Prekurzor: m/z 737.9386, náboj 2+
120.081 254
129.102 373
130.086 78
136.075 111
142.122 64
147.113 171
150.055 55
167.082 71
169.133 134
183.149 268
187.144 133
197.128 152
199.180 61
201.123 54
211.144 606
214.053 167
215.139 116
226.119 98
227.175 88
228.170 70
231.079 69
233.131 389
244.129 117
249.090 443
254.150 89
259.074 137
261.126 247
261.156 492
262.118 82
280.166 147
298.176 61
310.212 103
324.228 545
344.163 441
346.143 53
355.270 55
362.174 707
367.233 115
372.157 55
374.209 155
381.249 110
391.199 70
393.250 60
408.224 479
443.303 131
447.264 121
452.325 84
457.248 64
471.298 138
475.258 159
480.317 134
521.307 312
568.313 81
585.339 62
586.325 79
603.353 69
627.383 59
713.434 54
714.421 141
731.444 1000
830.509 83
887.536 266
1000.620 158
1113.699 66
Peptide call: ITM(ox)LLGVPLLFNK 99%
Modified residues: oxidation on M3
Molecular formula: C70H119N15O17S
Share of listed intensity explained: 82%
Backbone bonds with an ion: 10 of 12
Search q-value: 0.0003
Taxon: Treponema denticola
Matched peaks: [(731.444, "y6"), (362.174, "b3"), (211.144, "internal PL"), (324.228, "internal PLL"), (261.156, "y2"), (408.224, "y3"), (249.090, "internal TM(ox)"), (344.163, "b3-H2O"), (233.131, "internal M(ox)L-CO"), (129.102, "y1-H2O"), (521.307, "y4"), (183.149, "internal PL-CO"), (887.536, "y8"), (120.081, "imm F"), (261.126, "internal M(ox)L"), (147.113, "y1"), (475.258, "b4"), (1000.620, "y9"), (374.209, "internal M(ox)LL"), (197.128, "b2-H2O"), (714.421, "y6-NH3"), (471.298, "internal PLLF"), (187.144, "a2"), (447.264, "a4"), (244.129, "y2-NH3"), (215.139, "b2"), (367.233, "internal LGVP"), (310.212, "internal VPL"), (254.150, "internal GVP"), (227.175, "internal LL"), (830.509, "y7"), (262.118, "internal FN"), (130.086, "y1-NH3"), (391.199, "y3-NH3"), (231.079, "internal TM(ox)-H2O"), (1113.699, "y10"), (457.248, "b4-H2O"), (585.339, "internal PLLFN"), (199.180, "internal LL-CO"), (298.176, "b3-CH4SO")]

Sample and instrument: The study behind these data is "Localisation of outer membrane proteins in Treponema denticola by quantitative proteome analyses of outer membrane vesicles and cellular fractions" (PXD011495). Sampled organism(s): Treponema denticola ATCC 35405. Sample details: strain: ATCC 35405. The protease here was trypsin. MS/MS acquired on Q Exactive.